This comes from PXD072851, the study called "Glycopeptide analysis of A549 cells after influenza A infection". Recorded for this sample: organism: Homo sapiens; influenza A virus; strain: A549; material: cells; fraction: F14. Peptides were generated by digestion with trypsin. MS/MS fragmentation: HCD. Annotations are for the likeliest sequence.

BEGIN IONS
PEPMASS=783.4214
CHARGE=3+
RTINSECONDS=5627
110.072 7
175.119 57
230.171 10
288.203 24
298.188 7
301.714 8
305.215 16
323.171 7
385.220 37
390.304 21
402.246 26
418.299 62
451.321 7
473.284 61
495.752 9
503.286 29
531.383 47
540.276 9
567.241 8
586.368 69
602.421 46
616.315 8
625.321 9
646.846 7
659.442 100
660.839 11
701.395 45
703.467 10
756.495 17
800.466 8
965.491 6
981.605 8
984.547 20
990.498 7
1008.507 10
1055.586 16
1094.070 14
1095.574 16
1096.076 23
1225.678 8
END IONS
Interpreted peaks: none
Proposed peptide: no confident match